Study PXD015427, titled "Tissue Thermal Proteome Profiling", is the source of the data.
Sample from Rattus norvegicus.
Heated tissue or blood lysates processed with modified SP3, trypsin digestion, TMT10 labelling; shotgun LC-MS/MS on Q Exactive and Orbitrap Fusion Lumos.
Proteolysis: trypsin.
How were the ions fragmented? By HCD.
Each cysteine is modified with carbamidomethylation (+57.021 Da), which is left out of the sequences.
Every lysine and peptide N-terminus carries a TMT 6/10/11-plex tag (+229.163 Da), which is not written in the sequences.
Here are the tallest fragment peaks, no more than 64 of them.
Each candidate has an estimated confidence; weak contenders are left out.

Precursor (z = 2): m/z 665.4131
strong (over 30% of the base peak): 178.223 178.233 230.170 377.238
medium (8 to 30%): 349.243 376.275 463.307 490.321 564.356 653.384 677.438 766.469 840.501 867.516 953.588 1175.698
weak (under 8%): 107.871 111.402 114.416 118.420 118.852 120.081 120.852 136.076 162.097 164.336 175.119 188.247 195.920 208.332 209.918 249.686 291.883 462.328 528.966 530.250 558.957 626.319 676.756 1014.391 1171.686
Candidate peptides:
#1 FLYLTSK, confident, 99%
Modified residues: only the fixed ones; Chemical formula: C59[13C]8H106N10[15N]2O15; Monoisotopic mass: 1328.8110 Da; Precursor mass error: +0.5 ppm; Bonds covered: 6 of 6; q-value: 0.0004; Organism: Rattus norvegicus; Precursor neutral mass: 1328.812 Da
Annotation: {"120.08": "immonium F", "136.08": "immonium Y", "230.17": "tag ion", "349.24": "a1", "376.28": "y1", "377.24": "b1", "462.33": "a2", "463.31": "y2", "490.32": "b2", "564.36": "y3", "653.38": "b3", "677.44": "y4", "766.47": "b4", "840.50": "y5", "867.52": "b5", "953.59": "y6"}